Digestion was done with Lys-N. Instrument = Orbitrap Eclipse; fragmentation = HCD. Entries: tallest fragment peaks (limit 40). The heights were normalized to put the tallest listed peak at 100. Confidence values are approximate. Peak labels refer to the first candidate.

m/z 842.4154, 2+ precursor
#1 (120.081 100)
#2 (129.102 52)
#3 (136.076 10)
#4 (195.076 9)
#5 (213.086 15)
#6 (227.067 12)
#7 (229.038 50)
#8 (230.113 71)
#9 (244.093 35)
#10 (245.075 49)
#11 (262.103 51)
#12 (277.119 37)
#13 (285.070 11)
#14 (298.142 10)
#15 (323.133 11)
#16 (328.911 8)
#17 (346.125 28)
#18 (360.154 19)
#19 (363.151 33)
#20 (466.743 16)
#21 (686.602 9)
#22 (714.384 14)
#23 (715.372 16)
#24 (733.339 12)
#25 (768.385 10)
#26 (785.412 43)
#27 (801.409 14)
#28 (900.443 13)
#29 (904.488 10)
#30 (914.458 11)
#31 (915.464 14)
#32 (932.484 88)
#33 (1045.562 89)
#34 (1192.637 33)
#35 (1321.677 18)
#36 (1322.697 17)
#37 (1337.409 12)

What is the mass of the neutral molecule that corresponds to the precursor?
With 1.00728 as the proton mass, (m/z − 1.00728) × 2 = 1682.816 Da.

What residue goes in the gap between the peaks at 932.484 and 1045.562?
Subtraction gives 113.078, which matches the residue mass of leucine or isoleucine (L/I) (113.084).

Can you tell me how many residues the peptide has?
It has 15 residues.

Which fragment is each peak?
immonium F at 120.08, internal TQ at 230.11, y2-H2O at 244.09, y2-NH3 at 245.08, y2 at 262.10, internal FE at 277.12, y3-NH3 at 346.13, y3 at 363.15, b9 2+ at 466.74, b7 at 714.38, b8-NH3 at 768.39, b8 at 785.41, a9 at 904.49, b9-NH3 at 915.46, b9 at 932.48, b10 at 1045.56, b11 at 1192.64, b12 at 1321.68

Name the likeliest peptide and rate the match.
KAANSLEAFIFETQD (99%)

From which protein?
Hypoxia up-regulated protein 1 (HYOU1, Q9Y4L1), residues 738 to 752.

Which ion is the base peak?
m/z 120.081 is labelled immonium F, which refers to the immonium ion of phenylalanine.